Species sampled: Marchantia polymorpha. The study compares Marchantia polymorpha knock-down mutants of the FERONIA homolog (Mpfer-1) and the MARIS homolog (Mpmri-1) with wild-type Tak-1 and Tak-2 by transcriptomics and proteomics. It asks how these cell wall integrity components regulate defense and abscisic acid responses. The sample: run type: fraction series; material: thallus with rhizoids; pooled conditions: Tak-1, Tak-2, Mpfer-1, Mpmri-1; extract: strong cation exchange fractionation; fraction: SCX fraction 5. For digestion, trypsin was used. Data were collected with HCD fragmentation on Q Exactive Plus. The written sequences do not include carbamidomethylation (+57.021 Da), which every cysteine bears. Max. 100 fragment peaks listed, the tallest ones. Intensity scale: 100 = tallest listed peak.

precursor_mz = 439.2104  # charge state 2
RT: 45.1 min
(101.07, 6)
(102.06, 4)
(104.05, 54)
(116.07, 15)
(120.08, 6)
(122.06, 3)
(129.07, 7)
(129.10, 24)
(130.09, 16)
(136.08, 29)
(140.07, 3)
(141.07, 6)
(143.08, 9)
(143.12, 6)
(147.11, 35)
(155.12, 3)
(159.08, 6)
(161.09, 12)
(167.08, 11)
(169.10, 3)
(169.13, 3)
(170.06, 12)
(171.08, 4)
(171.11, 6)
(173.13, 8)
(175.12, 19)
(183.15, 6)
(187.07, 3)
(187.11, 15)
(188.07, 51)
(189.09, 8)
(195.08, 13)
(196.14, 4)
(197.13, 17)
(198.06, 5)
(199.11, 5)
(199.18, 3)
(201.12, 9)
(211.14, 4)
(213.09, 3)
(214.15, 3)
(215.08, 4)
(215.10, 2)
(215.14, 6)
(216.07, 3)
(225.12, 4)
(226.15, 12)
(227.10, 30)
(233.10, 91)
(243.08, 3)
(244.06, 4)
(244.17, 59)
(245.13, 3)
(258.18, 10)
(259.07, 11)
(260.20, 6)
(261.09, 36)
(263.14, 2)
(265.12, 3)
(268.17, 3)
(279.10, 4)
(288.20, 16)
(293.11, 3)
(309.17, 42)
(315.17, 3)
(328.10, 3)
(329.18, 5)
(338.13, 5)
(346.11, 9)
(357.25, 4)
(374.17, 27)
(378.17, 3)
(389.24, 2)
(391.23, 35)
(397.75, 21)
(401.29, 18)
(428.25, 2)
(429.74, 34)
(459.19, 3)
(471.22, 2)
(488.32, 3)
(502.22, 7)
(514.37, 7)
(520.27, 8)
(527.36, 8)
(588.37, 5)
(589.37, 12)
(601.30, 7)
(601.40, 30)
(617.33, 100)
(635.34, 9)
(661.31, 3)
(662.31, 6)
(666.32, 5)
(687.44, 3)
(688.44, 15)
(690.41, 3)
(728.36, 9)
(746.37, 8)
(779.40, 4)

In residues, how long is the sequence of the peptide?
Its length is 7 residues.

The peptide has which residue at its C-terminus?
K (lysine).

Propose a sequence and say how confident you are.
* MEPEFPK | 0.99

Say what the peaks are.
y1 (147.11), y2 (244.17), y3 (391.23), y5 (617.33), y5^2 (309.17), y6 (746.37), b2 (261.09), y1-H2O (129.10), y1-NH3 (130.09), y2-H2O (226.15), y6-H2O (728.36), b2-H2O (243.08), a2 (233.10), int(EP-CO) (199.11), int(EP) (227.10), int(FP) (245.13), int(PEF) (374.17), int(PEFP) (471.22), E immonium (102.06), M immonium (104.05), F immonium (120.08)

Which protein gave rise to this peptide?
Rho termination factor-like N-terminal domain-containing protein (AXG93_960s1000, A0A176VIC5), residues 107 to 113; number of other genes with the same peptide: 1.

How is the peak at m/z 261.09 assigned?
The annotation at m/z 261.09 is b2, which stands for the first 2 residues (ME), charge 1+.

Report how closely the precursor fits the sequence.
The deviation from the calculated m/z of 439.2098 is +1.3 ppm.